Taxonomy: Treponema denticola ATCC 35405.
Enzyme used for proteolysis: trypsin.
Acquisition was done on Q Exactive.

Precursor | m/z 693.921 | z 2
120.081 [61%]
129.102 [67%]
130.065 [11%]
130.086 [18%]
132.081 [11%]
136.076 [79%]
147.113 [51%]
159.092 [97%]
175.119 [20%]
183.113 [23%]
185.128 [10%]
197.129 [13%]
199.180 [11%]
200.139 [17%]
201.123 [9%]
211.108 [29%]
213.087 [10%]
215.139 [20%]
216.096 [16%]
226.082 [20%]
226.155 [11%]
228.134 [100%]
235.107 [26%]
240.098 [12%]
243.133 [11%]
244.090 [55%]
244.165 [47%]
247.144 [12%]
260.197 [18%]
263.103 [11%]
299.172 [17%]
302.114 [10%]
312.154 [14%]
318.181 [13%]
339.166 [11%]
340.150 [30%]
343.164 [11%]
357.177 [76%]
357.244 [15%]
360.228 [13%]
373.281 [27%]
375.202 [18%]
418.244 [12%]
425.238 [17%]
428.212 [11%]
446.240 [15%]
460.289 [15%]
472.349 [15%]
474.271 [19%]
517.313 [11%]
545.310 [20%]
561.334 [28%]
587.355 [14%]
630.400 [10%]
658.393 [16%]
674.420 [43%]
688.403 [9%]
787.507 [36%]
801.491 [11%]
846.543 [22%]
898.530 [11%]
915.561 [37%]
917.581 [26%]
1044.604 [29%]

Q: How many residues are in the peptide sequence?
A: The peptide is 13 residues long.

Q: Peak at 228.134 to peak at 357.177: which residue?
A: Gap: 129.043 | Match: glutamate (E) | Residue mass: 129.043

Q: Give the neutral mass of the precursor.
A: From (m/z − 1.00728) × 2 we get 1385.827 Da.

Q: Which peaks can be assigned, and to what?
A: 147.113: y1 +K, 260.197: y2 +I, 373.281: y3 +L, 472.349: y4 +V, 846.543: y8, 917.581: y9 +A, 228.134: b2 +IN, 357.177: b3 +E, 129.102: y1-H2O, 130.086: y1-NH3, 211.108: b2-NH3, 339.166: b3-H2O, 340.150: b3-NH3, 200.139: a2, 299.172: internal-LAGG, 318.181: internal-GLF, 360.228: internal-LFV, 375.202: internal-GGLF, 428.212: internal-NELA, 120.081: imm F

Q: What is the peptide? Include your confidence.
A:
#1 INELAGGLFVLIK	near certain

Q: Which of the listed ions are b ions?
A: b2 and b3.

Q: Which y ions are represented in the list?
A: y1, y2, y3, y4, y8 and y9.